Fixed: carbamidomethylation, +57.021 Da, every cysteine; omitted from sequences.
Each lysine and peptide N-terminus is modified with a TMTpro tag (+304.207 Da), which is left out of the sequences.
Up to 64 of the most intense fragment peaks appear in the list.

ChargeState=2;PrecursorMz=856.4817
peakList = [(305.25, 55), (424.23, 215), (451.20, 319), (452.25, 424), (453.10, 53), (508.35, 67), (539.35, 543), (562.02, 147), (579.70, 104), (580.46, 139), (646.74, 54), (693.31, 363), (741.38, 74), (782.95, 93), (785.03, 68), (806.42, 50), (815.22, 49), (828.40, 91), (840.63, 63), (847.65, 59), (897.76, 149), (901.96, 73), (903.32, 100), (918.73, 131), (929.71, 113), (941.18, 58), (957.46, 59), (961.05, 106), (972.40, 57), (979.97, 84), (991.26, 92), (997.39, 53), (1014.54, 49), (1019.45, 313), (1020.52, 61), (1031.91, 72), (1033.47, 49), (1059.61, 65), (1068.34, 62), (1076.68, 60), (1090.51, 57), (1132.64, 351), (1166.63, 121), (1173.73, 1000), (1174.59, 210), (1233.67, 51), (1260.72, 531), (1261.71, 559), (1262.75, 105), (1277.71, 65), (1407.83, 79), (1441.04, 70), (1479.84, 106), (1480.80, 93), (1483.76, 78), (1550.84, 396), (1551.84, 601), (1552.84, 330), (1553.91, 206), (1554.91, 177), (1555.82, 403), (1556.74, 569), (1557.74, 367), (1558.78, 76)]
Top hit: FSPGYYLEK (prob. 99%)
Precursor mass error: +0.6 ppm
Matched intensity: 48%
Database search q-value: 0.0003
Source protein: UDP-glucuronosyltransferase (Ugt2b36, Q3UEP4)
Organism: Mus musculus
Precursor neutral mass: 1710.949 Da
Residues whose order the peaks leave open: G4-L7
Explained peaks: 424.23 a(1) | 451.20 y(1) | 452.25 b(1) | 453.10 b(1) iso1 | 539.35 b(2) | 580.46 y(2) | 693.31 y(3) or b(4) | 828.40 a(5) | 847.65 precursor-H2O++ | 1019.45 y(5) or b(6) | 1059.61 y(6)-NH3 | 1076.68 y(6) | 1132.64 b(7) | 1173.73 y(7) | 1174.59 y(7) iso1 | 1233.67 a(8) | 1260.72 y(8) | 1261.71 b(8) | 1262.75 b(8) iso1

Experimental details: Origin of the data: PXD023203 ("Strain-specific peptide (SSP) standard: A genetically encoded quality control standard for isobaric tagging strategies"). Taxonomy: Mus musculus. Experimental condition: material: liver; mixed channels: liver from 8 mouse strains (129S1/SvImJ, A/J, C57BL/6J, CAST/EiJ, NOD/ShiLtJ, NZO/HlLtJ, PWK/PhJ, WSB/EiJ). Digestion enzyme: trypsin. The instrument in this experiment was Orbitrap Eclipse; ions were fragmented by CID. The fragment scans are low resolution (about ±0.5 m/z).